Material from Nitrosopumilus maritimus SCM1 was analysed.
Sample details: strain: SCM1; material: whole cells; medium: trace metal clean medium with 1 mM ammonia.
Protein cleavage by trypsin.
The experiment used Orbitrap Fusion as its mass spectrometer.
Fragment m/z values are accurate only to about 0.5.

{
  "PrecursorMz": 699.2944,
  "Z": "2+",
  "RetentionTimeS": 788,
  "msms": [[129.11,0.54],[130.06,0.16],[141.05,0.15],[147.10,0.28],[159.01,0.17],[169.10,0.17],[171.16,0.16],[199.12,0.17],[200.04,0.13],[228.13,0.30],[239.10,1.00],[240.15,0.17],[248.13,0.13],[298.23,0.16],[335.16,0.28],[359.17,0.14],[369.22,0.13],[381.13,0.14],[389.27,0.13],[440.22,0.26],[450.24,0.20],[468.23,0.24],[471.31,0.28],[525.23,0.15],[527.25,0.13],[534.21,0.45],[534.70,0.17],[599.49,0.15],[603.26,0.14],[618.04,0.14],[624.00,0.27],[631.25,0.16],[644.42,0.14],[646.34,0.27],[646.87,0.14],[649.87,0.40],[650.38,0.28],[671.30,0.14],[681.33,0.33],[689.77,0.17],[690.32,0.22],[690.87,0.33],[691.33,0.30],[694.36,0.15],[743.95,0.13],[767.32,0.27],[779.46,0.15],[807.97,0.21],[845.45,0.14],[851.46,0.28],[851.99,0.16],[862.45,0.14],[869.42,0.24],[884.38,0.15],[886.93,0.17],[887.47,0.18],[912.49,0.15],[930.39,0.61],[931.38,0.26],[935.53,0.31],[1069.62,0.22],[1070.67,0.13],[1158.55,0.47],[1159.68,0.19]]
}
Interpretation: GSWHYGEMDSTK (0.99)
Modified residues: none
Chemical formula: C60H84N16O21S
Precursor error: +1.8 ppm
Intensity explained: 29%
Cleavages seen: 7 of 11
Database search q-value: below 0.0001
Protein match: Cob(I)alamin adenosyltransferase (Nmar_0078, A9A117)
Neutral mass: 1396.574 Da
Residues whose order the peaks leave open: G1-W3, G6-M8
Annotated peaks: 930.39 -> y8, 129.11 -> y1-H2O, 534.21 -> y9++, 335.16 -> y3, 147.10 -> y1, 767.32 -> y7, 931.38 -> y8 M+1, 440.22 -> a4, 468.23 -> b4, 690.32 -> precursor-H2O++, 450.24 -> y4, 159.01 -> immonium W, 631.25 -> b5, 603.26 -> a5, 248.13 -> y2